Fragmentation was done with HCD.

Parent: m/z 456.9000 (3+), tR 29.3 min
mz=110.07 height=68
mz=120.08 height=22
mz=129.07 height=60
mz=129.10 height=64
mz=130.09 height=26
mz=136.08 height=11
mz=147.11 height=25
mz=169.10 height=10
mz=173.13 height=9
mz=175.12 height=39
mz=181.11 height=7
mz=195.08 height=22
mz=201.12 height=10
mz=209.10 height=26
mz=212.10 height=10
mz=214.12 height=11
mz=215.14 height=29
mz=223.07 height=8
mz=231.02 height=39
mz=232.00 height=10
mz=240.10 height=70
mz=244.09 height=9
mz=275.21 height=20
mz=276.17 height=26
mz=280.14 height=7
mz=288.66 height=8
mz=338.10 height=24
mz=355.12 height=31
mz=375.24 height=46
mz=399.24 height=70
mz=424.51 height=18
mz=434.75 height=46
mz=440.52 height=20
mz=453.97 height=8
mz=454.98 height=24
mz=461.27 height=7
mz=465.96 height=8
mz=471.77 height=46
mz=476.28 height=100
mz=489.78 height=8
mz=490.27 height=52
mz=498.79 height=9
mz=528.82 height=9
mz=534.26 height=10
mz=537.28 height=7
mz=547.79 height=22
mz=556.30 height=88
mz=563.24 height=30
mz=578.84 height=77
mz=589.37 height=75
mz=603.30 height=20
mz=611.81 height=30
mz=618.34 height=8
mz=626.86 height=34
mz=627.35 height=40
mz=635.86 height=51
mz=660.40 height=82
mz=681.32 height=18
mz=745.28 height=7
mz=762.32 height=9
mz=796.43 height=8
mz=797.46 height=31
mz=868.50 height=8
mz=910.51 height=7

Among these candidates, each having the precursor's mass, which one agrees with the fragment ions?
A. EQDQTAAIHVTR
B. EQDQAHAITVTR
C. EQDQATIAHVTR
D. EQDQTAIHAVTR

Option: B; peptide: EQDQAHAITVTR.

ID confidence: 0.99
Labelled peaks:
110.07 → imm H
173.13 → int(TV-CO)
175.12 → y1
181.11 → int(AH-CO)
201.12 → int(TV)
209.10 → int(AH)
215.14 → int(IT)
240.10 → b2-H2O
244.09 → int(QD)
276.17 → y2
280.14 → int(AHA)
355.12 → b3-H2O
375.24 → y3
399.24 → y7^2
434.75 → y8^2
476.28 → y4
489.78 → y9-H2O^2
490.27 → y9-NH3^2
498.79 → y9^2
547.79 → y10-NH3^2
556.30 → y10^2
589.37 → y5
611.81 → y11-NH3^2
660.40 → y6
762.32 → b7-H2O
797.46 → y7
868.50 → y8